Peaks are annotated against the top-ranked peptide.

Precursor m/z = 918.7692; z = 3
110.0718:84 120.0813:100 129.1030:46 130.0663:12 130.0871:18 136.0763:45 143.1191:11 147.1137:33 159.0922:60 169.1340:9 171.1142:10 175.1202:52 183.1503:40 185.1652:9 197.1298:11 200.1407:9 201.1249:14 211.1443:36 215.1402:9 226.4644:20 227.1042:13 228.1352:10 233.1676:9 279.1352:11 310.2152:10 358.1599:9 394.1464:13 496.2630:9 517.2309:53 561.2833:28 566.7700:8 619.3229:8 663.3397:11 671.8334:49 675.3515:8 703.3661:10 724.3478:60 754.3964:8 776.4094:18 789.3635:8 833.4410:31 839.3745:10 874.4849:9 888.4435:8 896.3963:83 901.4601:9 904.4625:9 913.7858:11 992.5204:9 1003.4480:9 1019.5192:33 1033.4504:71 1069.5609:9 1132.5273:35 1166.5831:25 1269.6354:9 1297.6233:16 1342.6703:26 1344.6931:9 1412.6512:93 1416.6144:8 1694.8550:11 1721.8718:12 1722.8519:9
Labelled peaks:
175.1202	y1 +R
561.2833	y5
724.3478	y6 +Y
839.3745	y7 +D
896.3963	y8 +G
1033.4504	y9 +H
517.2309	y9 2+
1132.5273	y10 +V
566.7700	y10 2+
1342.6703	y12 +PI
671.8334	y12 2+
663.3397	b5
776.4094	b6 +L
833.4410	b7 +G
1019.5192	b8 +W
1166.5831	b9 +F
1297.6233	b10 +M
1412.6512	b11 +D
1721.8718	b14 +PIV
1269.6354	a10
143.1191	internal LG-CO
171.1142	internal LG
183.1503	internal PI-CO
211.1443	internal PI
310.2152	internal PIV
394.1464	internal FMD
619.3229	internal PIVHGD
110.0718	H immonium
120.0813	F immonium
136.0763	Y immonium
159.0922	W immonium
Proposed peptide: RVEFMLGWFMDPIVHGDYPASMR
Confidence: very strong
Elemental formula: C126H184N32O32S3
Precursor error: -2.1 ppm
Cleavages seen: 14 of 22
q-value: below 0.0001
Measured neutral mass: 2753.286 Da
Order not fixed by the main ion series: R1-M5, P12-I13, P19-M22

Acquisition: Proteolysis was carried out with trypsin. Tandem mass spectra were obtained by HCD.